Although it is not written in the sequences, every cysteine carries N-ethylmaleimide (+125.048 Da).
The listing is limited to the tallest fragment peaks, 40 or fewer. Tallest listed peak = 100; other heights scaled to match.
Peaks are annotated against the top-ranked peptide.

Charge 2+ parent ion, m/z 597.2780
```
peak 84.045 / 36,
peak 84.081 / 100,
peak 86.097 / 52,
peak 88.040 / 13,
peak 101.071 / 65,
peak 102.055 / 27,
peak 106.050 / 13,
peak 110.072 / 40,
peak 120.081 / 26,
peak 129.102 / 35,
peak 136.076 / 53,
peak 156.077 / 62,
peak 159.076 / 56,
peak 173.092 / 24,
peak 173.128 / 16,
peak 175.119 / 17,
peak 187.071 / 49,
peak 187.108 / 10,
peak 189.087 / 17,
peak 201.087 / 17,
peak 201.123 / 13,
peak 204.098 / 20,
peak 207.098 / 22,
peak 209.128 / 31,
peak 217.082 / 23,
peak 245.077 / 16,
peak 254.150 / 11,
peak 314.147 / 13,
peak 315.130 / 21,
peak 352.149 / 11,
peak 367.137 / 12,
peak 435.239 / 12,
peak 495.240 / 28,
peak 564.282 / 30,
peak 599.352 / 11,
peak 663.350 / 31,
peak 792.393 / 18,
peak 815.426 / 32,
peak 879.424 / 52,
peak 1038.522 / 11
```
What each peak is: 175.119 [y1], 435.239 [y3], 564.282 [y4], 663.350 [y5], 792.393 [y6], 879.424 [y7], 187.071 [b2], 315.130 [b3], 599.352 [y5-CH4SO], 815.426 [y7-CH4SO], 495.240 [y8-H2O 2+], 88.040 [a1], 159.076 [a2], 84.045 [imm E-H2O], 86.097 [imm L/I], 101.071 [imm Q], 102.055 [imm E]
Candidates, best first:
* DAQSEVEM[Oxidation]LR (confidence 0.99)
PTMs: oxidation on M8
Molecular formula: C47H80N14O20S
Theoretical neutral mass: 1192.5394 Da
Share of listed intensity explained: 48%
Bond coverage: 7 of 9
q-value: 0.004
Taxon: Caenorhabditis elegans
Specificity: one end was not made by the enzyme

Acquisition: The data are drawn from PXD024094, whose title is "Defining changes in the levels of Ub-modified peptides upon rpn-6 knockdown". Sample: Caenorhabditis elegans. Conditions of this sample: material: whole worms; genotype: wild type; time: day 5 of adulthood; extract: diGly (K-ε-GG) peptide enrichment; treatment: vector RNAi (control). Proteolysis was carried out with trypsin. Instrument used: Q Exactive HF. Fragmentation used: HCD.